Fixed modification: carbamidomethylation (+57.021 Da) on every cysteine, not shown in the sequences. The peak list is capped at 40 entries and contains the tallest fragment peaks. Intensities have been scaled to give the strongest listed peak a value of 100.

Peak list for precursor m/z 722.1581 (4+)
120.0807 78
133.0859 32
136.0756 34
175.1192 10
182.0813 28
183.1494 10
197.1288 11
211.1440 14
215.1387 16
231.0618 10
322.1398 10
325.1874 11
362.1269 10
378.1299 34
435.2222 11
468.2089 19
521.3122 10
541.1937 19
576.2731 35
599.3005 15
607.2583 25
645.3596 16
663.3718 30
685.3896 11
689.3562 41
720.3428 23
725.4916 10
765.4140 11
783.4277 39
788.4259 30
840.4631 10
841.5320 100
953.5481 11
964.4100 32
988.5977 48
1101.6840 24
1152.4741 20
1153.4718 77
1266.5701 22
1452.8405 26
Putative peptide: KGLITLVASDNLNLLSFAGGIVITANDR, 0.60; else other, 0.40
Precursor neutral mass: 2884.603 Da
Peak labels:
120.0807: imm(F)
689.3562: y(6)
576.2731: y(5)
788.4259: y(7)
1452.8405: b(14)
765.4140: y(15)-NH3(2+)
175.1192: y(1)
725.4916: b(7)
Probably mixed in: ELQDIIAILGMDELSEDEK (3+, m/z 721.03): b(5) 599.3005, y(5) 607.2583, y(6) 720.3428, b(7) 783.4277, y(8) 964.4100, y(10) 1152.4741

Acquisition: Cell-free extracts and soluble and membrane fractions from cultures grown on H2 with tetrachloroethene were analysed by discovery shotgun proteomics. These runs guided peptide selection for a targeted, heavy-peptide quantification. The enzyme used for digestion was trypsin. Spectra were acquired on Orbitrap Exploris 480.